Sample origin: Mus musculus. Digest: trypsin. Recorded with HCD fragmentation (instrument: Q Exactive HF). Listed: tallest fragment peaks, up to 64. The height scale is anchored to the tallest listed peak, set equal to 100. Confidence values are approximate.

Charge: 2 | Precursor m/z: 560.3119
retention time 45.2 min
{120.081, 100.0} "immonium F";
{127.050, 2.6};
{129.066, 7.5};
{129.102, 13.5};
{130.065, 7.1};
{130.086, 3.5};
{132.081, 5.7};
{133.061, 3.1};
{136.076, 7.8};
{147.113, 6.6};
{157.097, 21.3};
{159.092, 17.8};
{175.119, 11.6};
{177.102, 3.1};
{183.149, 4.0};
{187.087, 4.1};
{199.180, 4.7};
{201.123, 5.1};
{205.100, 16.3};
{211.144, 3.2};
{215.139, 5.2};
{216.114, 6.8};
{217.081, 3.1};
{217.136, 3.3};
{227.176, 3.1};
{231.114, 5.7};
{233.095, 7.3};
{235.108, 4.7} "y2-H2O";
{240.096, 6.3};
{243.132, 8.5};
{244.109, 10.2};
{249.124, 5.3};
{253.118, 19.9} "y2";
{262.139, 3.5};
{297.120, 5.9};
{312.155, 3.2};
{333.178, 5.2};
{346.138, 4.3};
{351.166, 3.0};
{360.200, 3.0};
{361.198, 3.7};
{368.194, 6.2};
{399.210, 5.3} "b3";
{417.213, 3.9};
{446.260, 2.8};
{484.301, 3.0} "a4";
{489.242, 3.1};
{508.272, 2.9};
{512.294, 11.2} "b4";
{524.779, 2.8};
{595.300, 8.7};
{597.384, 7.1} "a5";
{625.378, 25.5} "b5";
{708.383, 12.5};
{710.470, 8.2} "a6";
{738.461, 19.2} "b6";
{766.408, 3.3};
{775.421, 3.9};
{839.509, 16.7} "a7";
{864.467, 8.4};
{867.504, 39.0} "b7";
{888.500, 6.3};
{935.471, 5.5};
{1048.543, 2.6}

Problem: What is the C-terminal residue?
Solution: S = serine.

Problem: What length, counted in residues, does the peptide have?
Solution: Length: 9 residues.

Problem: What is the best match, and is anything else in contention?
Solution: RNQLLLEFS (confidence 0.98)

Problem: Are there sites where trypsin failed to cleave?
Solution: 1 altogether: after R1.

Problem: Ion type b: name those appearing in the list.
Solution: b3, b4, b5, b6 and b7.

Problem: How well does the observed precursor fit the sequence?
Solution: With a calculated m/z of 560.3115, the error comes to +0.7 ppm.